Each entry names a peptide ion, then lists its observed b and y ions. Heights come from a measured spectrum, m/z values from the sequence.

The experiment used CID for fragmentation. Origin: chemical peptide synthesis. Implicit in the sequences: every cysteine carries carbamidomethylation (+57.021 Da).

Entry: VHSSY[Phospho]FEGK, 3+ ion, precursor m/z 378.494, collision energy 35
147.113,70 y1
162.587,40 b3++
167.092,10 y3++
204.134,579 y2
206.103,20 b4++
237.135,60 b2
240.626,609 y4++
324.167,60 b3
327.618,320 b5++
333.177,569 y3
362.141,160 y5++
401.152,50 b6++
405.657,30 y6++
411.199,200 b4
449.173,60 y7++
465.673,260 b7++
480.245,999 y4
494.184,40 b8++
517.703,70 y8++
654.228,669 b5
723.275,20 y5
801.297,160 b6

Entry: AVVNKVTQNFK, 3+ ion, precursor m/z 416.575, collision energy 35
171.113,70 b2
384.224,10 b4
489.772,40 y8++
539.306,999 y9++
588.840,20 y10++

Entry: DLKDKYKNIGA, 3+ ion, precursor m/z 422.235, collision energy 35
147.076,20 y2
229.118,60 b2
251.653,20 y5++
260.160,420 y3
357.213,50 b3
374.203,490 y4
382.203,20 b6++
397.232,30 y7++
472.240,10 b4
502.298,100 y5
503.272,40 b8++
518.793,999 y9++
559.814,40 b9++
575.335,40 y10++
763.398,30 b6
793.457,20 y7

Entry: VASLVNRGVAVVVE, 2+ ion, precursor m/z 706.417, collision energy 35
247.129,110 y2
346.197,140 y3
445.266,40 y4
448.769,10 b9++
470.297,20 b5
484.288,80 b10++
516.303,70 y5
533.822,380 b11++
583.356,999 b12++
632.890,639 b13++
672.393,10 y7
740.441,30 b7
797.463,10 b8
896.531,230 b9
942.537,30 y9
967.568,150 b10
1066.637,639 b11
1165.705,310 b12

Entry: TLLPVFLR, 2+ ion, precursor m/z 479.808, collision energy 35
215.139,370 b2
316.200,70 y5++
328.223,370 b3
372.742,320 y6++
435.271,20 y3
631.393,999 y5
744.477,480 y6

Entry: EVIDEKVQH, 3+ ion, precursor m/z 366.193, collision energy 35
256.153,30 y4++
320.674,120 y5++
378.188,999 y6++
434.730,330 y7++
457.229,10 b4

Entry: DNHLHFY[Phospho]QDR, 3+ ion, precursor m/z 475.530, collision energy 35
175.119,191 y1
230.077,74 b2
290.146,32 y2
309.143,53 b5++
331.121,21 y4++
367.136,138 b3
382.677,74 b6++
404.655,999 y5++
418.204,170 y3
480.220,32 b4
504.192,64 b7++
529.726,595 y7++
568.221,74 b8++
598.256,755 y8++
617.279,393 b5
625.735,340 b9++
661.234,234 y4
764.347,21 b6
808.303,181 y5
945.361,43 y6

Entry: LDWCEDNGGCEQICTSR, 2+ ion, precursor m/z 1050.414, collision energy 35
363.199,110 y3
415.198,30 b3
523.229,999 y4
527.226,10 y8++
575.228,90 b4
636.313,529 y5
704.271,140 b5
763.304,10 y13++
764.372,400 y6
819.298,240 b6
843.319,170 y14++
893.415,310 y7
933.341,160 b7
936.359,679 y15++
990.362,100 b8
993.872,20 y16++
1110.467,310 y9
1167.488,629 y10
1207.414,80 b10
1281.531,450 y11
1336.457,130 b11
1396.558,400 y12
1464.516,240 b12
1525.601,290 y13
1577.599,529 b13
1685.631,50 y14
1737.630,120 b14
1838.678,70 b15
1925.710,30 b16

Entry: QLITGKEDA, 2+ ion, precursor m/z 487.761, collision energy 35
205.082,40 y2
242.150,160 b2
310.648,180 y6++
334.124,40 y3
355.234,180 b3
367.190,330 y7++
385.724,30 b7++
423.732,10 y8++
443.237,150 b8++
456.282,50 b4
462.219,90 y4
519.241,879 y5
620.289,999 y6
641.398,10 b6
733.373,410 y7
770.441,10 b7

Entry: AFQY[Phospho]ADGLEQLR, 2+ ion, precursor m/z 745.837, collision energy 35
219.113,10 b2
288.203,110 y2
347.171,70 b3
415.722,10 y7++
416.262,270 y3
545.304,789 y4
590.201,290 b4
636.785,999 y10++
658.388,120 y5
661.238,290 b5
710.319,130 y11++
715.410,559 y6
776.265,290 b6
830.437,609 y7
833.287,80 b7
901.474,500 y8
946.371,500 b8
1075.413,210 b9
1144.503,470 y9
1203.472,120 b10
1272.562,30 y10
1316.556,220 b11

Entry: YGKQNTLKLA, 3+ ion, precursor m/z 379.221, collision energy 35
203.139,50 y2
221.092,50 b2
273.186,100 y5++
296.148,50 b5++
330.208,50 y6++
331.234,150 y3
346.672,175 b6++
349.187,50 b3
394.237,50 y7++
444.318,475 y4
458.285,200 y8++
467.261,50 b8++
486.795,999 y9++
523.803,250 b9++
545.366,824 y5
659.409,50 y6